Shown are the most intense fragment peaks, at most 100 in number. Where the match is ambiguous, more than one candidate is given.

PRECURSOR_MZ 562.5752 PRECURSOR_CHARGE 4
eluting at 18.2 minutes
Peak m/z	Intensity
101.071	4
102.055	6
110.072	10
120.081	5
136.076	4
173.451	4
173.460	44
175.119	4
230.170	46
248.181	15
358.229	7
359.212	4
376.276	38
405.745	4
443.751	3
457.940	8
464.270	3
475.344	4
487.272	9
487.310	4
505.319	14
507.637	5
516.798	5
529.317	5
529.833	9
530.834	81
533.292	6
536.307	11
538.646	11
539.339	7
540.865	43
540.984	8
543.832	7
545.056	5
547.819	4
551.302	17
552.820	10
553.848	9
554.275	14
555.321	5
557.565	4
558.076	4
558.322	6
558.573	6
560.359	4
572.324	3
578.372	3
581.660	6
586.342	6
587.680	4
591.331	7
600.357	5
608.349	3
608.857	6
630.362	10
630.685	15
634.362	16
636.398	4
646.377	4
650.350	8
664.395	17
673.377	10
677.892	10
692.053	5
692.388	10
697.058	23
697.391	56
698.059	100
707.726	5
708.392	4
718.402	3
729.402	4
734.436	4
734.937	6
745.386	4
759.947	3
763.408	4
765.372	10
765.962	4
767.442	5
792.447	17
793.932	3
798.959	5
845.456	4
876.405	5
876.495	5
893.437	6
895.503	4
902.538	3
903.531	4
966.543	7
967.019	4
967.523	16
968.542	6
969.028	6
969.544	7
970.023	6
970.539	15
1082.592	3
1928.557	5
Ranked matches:
* [+229.1629]-EQIEK[+229.1629]ERLEEEK[+229.1629] [near certain, 99%]
PTMs: a TMT 6/10/11-plex tag on the N-terminus, a TMT 6/10/11-plex tag on K5 and a TMT 6/10/11-plex tag on K12
Mass error: -0.4 ppm
Matched intensity: 25%
Backbone bonds with an ion: 11 of 11
Species: Homo sapiens
Fragment annotation:
230.170  whole tag
376.276  y1
634.362  y3
505.319  y2
538.646  b9^3
630.362  y11^3
677.892  b7-NH3^2
487.272  b2
457.940  b7^3
543.832  b5^2
734.937  b8-NH3^2 iso1
581.660  b10^3
558.573  p-NH3^4 iso1
558.322  p-NH3^4
102.055  imm E
798.959  b9-NH3^2
876.495  y5
516.798  y6^2
600.357  b3
763.408  y4
729.402  b4
359.212  b1
745.386  y4-H2O
587.680  y10^3
487.310  y2-H2O
558.076  p-H2O^4
734.436  b8-NH3^2
101.071  imm Q
759.947  y8^2
608.349  b6^2
572.324  y7-H2O^2

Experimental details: Organism(s): Homo sapiens. Sample conditions: material: sperm from semen; clinical group: normal. The enzyme used for digestion was trypsin. Which instrument and fragmentation? Orbitrap Fusion and HCD.